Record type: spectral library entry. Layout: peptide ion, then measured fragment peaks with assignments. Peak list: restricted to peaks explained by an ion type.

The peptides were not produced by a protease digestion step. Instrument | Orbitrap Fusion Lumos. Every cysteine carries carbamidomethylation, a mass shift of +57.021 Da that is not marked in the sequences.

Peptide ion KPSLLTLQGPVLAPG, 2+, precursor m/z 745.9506
173.092  770 y2
215.139  23 int(LT)
226.155  42 b2
244.128  130 y3
254.149  24 int(GPV)
343.196  24 int(TLQ)
367.234  22 int(GPVL)
411.259  20 int(PSLL)
518.312  30 b10++
539.355  32 b5
558.840  24 b11-H2O++
640.401  32 b6
735.471  23 b7-H2O
753.492  62 b7
863.533  21 b8-H2O
881.546  153 b8
938.564  178 b9
1106.683  233 a11
1134.684  473 b11
1219.768  29 a12
1247.769  369 b12
1290.805  49 a13
1300.788  88 b13-H2O
1318.804  999 b13
Est. probability: 99%

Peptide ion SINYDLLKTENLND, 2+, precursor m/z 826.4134
136.076  300 Y immonium
173.128  999 a2
201.123  458 b2
228.133  193 int(IN)
231.060  264 y2-NH3
248.087  380 y2
250.117  306 int(NY-CO)
278.112  354 int(NY)
315.165  482 b3
393.140  347 int(NYD)
506.222  130 int(INYD)
593.254  187 b5
816.372  174 y7-NH3
833.396  560 y7
929.454  144 y8-NH3
946.479  474 y8
1059.562  259 y9
1157.571  375 y10-NH3
1174.597  394 y10
1177.601  219 b10
1291.646  467 b11
1451.693  207 y12
1452.696  268 y12 iso1
Est. probability: 99%